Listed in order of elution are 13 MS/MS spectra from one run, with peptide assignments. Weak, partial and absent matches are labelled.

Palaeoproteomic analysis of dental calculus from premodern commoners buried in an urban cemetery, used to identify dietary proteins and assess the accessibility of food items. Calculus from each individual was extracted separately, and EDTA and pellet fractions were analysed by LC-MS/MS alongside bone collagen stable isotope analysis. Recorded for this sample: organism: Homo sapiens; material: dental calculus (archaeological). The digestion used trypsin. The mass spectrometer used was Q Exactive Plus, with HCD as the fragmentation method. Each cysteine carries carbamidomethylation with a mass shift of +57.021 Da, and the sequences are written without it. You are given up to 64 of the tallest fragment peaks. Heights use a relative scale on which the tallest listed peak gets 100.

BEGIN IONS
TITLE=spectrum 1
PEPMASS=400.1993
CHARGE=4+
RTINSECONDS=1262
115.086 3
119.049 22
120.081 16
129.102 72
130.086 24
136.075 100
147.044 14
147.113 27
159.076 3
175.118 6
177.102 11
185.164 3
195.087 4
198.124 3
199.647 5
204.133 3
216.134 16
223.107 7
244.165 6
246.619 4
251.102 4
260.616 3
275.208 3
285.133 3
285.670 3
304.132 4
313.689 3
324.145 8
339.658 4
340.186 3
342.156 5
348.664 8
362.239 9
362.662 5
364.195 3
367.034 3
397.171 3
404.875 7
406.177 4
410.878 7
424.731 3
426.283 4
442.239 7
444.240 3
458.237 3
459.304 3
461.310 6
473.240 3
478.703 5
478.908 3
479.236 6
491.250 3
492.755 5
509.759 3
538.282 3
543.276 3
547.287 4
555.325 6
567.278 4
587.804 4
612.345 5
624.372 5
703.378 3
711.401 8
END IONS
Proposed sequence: YGFHGTSHSYVSKK
P(correct): 0.99
Peak identities: 120.081 (imm. F), 129.102 (y1-H2O), 130.086 (y1-NH3), 136.075 (imm. Y), 147.113 (y1), 159.076 (GT internal), 195.087 (HG internal), 198.124 (SK-H2O internal), 216.134 (SK internal), 223.107 (SY-CO internal), 251.102 (SY internal), 275.208 (y2), 285.133 (FH internal), 342.156 (GFH internal), 362.239 (y3), 410.878 (y11^3), 424.731 (y7^2), 461.310 (y4), 478.703 (b9-H2O^2), 478.908 (y13^3), 538.282 (y10-H2O^2), 547.287 (y10^2), 624.372 (y5), 711.401 (y6)

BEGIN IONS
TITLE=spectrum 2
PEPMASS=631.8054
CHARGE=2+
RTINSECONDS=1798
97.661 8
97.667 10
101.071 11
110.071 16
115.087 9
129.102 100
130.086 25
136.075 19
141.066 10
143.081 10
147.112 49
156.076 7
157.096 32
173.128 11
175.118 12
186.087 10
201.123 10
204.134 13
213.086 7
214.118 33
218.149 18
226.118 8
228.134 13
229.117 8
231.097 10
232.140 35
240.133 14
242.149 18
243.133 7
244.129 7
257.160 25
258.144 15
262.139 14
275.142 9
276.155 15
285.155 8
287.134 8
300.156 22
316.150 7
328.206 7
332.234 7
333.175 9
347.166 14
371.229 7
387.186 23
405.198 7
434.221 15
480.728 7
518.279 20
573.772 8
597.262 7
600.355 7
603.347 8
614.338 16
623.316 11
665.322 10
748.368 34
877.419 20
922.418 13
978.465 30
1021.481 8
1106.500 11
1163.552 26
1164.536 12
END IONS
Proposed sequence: no reliable match

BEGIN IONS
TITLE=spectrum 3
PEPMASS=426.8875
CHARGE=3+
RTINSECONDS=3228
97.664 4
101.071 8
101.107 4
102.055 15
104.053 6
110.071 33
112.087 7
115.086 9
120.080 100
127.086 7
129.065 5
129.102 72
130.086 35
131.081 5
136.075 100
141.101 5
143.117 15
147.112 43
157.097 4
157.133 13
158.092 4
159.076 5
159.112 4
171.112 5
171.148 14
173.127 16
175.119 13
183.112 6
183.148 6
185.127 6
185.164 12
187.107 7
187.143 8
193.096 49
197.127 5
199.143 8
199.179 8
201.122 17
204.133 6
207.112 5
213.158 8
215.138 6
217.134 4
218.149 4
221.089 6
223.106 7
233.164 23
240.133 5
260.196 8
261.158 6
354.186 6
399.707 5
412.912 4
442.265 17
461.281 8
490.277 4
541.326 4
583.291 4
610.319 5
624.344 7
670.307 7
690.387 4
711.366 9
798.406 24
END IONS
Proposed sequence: GYFLSSYSARK
P(correct): 0.85
Peak identities: 101.107 (imm. K), 112.087 (imm. R-NH3), 120.080 (imm. F), 129.102 (y1-H2O), 130.086 (y1-NH3), 131.081 (SA-CO internal), 136.075 (imm. Y), 147.112 (y1), 159.076 (SA internal), 173.127 (LS-CO internal), 183.112 (LS-H2O internal), 193.096 (a2), 201.122 (LS internal), 221.089 (b2), 233.164 (FL-CO internal), 261.158 (FL internal), 399.707 (y7^2), 461.281 (y4), 624.344 (y5), 798.406 (y7)

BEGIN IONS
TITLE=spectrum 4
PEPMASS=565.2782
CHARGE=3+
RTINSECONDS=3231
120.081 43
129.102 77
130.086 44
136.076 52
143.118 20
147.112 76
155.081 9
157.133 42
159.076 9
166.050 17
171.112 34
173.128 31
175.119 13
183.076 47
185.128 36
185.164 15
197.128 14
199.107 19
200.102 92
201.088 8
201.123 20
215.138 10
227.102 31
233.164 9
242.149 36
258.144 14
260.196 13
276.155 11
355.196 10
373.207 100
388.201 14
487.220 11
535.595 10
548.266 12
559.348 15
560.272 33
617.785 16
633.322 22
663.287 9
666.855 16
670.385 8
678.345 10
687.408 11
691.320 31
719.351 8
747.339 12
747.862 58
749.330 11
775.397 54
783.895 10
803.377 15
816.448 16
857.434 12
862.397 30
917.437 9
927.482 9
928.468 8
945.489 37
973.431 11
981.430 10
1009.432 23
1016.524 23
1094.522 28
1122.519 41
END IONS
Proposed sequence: AQLFDGRSGEPYPEK
P(correct): 0.99
Peak identities: 120.081 (imm. F), 129.102 (y1-H2O), 130.086 (y1-NH3), 136.076 (imm. Y), 147.112 (y1), 183.076 (b2-NH3), 199.107 (EP-CO internal), 200.102 (b2), 227.102 (EP internal), 242.149 (QL internal), 258.144 (y2-H2O), 276.155 (y2), 355.196 (y3-H2O), 373.207 (y3), 487.220 (EPYP internal), 560.272 (y10^2), 617.785 (y11^2), 633.322 (y5), 691.320 (y12^2), 747.862 (y13^2), 803.377 (y14-NH3^2)

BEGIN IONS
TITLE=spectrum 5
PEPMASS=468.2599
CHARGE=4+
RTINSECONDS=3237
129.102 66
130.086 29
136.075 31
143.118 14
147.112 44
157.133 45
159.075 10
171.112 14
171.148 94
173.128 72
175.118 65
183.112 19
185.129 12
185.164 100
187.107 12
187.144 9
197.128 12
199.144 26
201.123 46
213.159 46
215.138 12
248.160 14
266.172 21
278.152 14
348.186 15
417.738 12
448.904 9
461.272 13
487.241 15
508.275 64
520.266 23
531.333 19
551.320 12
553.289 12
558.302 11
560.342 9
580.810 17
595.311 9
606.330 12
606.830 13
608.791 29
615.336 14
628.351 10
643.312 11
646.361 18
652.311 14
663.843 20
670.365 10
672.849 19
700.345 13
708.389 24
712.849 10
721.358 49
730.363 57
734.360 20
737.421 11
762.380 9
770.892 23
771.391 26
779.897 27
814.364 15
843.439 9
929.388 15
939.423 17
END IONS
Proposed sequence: IVVVDDEQAVRDSLRR
P(correct): 0.95
Peak identities: 175.118 (y1), 185.164 (a2), 213.159 (b2), 266.172 (y4^2), 448.904 (y11^3), 487.241 (y12^3), 520.266 (y13^3), 531.333 (y4), 553.289 (y14^3), 606.330 (y10-H2O^2), 606.830 (y10-H2O^2+i), 615.336 (y10^2), 628.351 (y5-H2O), 646.361 (y5), 663.843 (y11-H2O^2), 672.849 (y11^2), 721.358 (y12-H2O^2), 730.363 (y12^2), 770.892 (y13-H2O^2), 771.391 (y13-H2O^2+i), 779.897 (y13^2)

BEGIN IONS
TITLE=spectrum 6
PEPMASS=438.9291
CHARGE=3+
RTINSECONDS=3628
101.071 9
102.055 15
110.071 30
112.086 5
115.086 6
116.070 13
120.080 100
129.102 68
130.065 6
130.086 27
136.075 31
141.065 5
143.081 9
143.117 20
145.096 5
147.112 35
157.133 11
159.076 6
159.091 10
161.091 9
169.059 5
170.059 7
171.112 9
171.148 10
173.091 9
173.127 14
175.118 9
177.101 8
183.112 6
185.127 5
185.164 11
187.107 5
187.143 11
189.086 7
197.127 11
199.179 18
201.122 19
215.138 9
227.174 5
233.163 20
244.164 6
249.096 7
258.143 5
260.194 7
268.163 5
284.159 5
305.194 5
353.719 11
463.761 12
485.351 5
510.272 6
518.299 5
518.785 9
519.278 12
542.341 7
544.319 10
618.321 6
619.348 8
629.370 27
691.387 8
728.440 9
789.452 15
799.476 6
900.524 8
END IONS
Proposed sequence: STLITAVSAARPK
P(correct): 0.99
Peak identities: 112.086 (imm. R-NH3), 129.102 (y1-H2O), 130.086 (y1-NH3), 147.112 (y1), 161.091 (a2), 189.086 (b2), 244.164 (y2), 284.159 (b3-H2O), 542.341 (y5), 629.370 (y6), 728.440 (y7), 799.476 (y8), 900.524 (y9)

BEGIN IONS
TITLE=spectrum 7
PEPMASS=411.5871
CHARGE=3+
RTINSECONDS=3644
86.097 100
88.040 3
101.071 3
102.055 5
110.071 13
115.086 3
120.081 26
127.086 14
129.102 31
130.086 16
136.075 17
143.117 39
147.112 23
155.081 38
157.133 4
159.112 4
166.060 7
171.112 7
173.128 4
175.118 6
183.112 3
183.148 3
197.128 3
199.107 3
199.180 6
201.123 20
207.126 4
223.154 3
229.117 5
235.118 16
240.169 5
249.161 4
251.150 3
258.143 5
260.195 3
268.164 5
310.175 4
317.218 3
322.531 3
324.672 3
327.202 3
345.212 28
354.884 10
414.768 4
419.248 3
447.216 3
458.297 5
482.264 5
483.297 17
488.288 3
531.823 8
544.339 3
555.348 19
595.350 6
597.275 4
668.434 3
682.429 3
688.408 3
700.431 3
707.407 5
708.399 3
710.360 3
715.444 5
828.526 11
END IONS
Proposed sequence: GLPHLLRAVEK
P(correct): 0.85
Peak identities: 86.097 (imm. L/I), 102.055 (imm. E), 110.071 (imm. H), 129.102 (y1-H2O), 130.086 (y1-NH3), 143.117 (a2), 147.112 (y1), 171.112 (b2), 201.123 (VE-CO internal), 223.154 (HL-CO internal), 229.117 (VE internal), 235.118 (PH internal), 240.169 (a3), 251.150 (HL internal), 258.143 (y2-H2O), 268.164 (b3), 322.531 (y8^3), 354.884 (y9^3), 414.768 (y7^2), 483.297 (y8^2), 531.823 (y9^2), 715.444 (y6), 828.526 (y7)

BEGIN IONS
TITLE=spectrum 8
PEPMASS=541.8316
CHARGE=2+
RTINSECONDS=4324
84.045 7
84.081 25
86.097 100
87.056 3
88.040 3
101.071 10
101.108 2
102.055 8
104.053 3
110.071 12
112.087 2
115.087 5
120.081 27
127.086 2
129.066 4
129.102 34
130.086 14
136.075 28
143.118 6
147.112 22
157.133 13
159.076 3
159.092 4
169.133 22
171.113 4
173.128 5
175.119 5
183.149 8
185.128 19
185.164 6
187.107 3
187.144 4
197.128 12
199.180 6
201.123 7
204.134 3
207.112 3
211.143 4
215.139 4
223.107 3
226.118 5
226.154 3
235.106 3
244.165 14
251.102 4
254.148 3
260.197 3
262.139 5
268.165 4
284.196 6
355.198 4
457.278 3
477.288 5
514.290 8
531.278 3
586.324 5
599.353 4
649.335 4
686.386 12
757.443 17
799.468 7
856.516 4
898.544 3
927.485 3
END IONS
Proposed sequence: IAVLSGPNLAK
P(correct): 0.80
Peak identities: 84.081 (imm. K-NH3), 86.097 (imm. L/I), 87.056 (imm. N), 101.108 (imm. K), 129.102 (y1-H2O), 130.086 (y1-NH3), 147.112 (y1), 157.133 (a2), 185.128 (b2), 201.123 (y2-NH3), 284.196 (b3), 355.198 (LSGP internal), 599.353 (y6), 686.386 (y7), 799.468 (y8), 898.544 (y9)

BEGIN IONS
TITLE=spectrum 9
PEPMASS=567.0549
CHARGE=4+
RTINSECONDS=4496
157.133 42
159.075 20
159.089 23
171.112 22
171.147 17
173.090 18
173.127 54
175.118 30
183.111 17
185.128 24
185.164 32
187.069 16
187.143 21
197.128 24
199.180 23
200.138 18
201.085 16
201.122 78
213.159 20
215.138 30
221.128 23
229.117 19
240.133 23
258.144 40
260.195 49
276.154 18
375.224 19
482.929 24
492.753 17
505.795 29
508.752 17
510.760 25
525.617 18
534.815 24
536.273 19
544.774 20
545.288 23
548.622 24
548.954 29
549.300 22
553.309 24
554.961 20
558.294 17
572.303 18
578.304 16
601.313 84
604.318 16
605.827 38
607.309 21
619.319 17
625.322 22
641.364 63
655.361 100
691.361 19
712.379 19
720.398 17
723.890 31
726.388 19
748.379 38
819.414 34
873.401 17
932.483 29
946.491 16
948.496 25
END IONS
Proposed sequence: LADLGRRIDEAVHAGSASAVEK
P(correct): 0.99
Peak identities: 157.133 (a2), 185.128 (b2), 258.144 (y2-H2O), 276.154 (y2), 375.224 (y3), 482.929 (b13^3), 505.795 (b9^2), 525.617 (b15^3), 578.304 (b17^3), 604.318 (y6), 605.827 (b11^2), 607.309 (b18^3), 619.319 (y13-H2O^2), 655.361 (b12^2), 691.361 (y7), 723.890 (b13^2), 748.379 (y8), 819.414 (y9)

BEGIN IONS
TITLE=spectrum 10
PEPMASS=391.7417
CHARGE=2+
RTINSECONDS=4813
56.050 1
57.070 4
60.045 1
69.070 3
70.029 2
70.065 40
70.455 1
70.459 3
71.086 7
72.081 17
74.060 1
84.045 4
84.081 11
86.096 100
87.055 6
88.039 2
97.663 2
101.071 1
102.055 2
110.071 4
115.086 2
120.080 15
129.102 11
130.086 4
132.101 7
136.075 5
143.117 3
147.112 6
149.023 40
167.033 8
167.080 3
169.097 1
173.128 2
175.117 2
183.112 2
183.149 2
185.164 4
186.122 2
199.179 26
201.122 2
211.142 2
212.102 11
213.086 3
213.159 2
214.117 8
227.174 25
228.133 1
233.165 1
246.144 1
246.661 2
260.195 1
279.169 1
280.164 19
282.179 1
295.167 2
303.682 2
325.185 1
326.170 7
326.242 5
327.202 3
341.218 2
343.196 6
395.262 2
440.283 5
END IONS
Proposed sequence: IIVNPNL
P(correct): 0.55
Peak identities: 70.065 (imm. P), 72.081 (imm. V), 86.096 (imm. L/I), 87.055 (imm. N), 132.101 (y1), 185.164 (IV-CO internal), 186.122 (VN-CO internal), 199.179 (a2), 212.102 (NP internal), 213.159 (IV internal), 214.117 (VN internal), 227.174 (b2), 228.133 (y2-H2O), 246.144 (y2), 325.185 (y3-H2O), 326.170 (y3-NH3), 326.242 (b3), 327.202 (IVN internal), 343.196 (y3), 440.283 (b4)

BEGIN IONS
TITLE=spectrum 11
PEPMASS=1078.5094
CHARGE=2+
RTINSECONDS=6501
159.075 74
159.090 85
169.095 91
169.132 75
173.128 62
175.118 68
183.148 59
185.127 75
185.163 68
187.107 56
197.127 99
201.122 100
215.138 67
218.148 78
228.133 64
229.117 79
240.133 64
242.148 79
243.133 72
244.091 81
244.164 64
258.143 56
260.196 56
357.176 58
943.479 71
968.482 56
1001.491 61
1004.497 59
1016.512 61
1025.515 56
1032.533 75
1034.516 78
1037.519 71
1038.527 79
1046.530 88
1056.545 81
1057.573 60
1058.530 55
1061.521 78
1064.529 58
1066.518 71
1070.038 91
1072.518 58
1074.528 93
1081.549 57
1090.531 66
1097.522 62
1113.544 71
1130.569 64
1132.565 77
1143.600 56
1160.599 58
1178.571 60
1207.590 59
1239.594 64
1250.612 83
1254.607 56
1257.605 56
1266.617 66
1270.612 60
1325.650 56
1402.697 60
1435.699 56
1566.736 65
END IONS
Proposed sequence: unknown

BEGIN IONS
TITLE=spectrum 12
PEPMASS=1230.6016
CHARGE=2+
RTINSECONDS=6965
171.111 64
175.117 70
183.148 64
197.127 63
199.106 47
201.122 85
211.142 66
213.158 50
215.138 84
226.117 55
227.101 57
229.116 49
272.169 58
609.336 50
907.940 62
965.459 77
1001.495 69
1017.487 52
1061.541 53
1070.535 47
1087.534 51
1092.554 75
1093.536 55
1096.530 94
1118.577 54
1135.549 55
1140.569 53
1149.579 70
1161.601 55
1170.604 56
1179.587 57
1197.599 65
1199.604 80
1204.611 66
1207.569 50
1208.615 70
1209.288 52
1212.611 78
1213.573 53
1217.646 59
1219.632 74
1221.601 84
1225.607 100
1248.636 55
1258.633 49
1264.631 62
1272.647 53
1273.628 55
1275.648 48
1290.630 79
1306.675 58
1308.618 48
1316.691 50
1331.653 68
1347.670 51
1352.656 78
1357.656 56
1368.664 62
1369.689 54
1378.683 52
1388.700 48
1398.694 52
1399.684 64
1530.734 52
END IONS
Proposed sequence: no peptide assigned

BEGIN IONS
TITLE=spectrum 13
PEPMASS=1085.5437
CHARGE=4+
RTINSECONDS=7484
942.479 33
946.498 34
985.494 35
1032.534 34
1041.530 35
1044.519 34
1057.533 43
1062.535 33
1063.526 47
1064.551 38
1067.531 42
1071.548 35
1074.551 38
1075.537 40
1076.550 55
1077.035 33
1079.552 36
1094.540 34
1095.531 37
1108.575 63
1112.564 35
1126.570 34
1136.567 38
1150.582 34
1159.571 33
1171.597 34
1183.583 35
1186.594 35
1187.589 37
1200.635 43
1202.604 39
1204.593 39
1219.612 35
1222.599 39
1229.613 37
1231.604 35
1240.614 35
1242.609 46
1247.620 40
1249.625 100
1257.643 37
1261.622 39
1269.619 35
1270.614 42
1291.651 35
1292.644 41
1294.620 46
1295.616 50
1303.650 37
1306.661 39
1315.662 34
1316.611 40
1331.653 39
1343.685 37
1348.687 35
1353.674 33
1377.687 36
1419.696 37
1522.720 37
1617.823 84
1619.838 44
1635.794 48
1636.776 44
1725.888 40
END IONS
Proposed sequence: no reliable match